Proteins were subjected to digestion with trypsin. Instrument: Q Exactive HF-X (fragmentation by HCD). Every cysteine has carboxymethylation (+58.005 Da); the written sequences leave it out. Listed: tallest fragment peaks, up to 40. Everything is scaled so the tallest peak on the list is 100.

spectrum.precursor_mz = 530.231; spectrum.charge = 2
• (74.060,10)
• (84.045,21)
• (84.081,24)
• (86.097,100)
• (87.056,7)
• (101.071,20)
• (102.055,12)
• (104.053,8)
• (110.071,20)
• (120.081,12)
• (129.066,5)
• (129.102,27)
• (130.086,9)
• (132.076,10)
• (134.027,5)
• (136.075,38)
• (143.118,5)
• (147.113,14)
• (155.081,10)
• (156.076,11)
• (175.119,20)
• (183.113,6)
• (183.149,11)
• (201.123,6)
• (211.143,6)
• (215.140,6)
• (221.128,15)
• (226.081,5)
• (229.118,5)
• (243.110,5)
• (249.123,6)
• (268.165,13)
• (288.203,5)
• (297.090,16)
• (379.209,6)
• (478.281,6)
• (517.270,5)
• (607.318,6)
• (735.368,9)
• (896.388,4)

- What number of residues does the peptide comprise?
  Peptide length = 8 residues.

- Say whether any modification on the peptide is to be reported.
  No.

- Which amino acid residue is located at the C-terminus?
  The residue is arginine (R).

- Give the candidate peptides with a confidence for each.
  #1 YCQEVFGR | 99%

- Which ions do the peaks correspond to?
  - 84.045: immonium E-18
- 101.071: immonium Q
- 102.055: immonium E
- 120.081: immonium F
- 136.075: immonium Y
- 175.119: y1
- 297.090: a2
- 379.209: y3
- 478.281: y4
- 607.318: y5
- 735.368: y6
- 896.388: y7

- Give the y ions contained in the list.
  y1, y3, y4, y5, y6 and y7.

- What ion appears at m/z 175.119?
  The signal at m/z 175.119 is annotated y1: the last residue (R), charge 1+.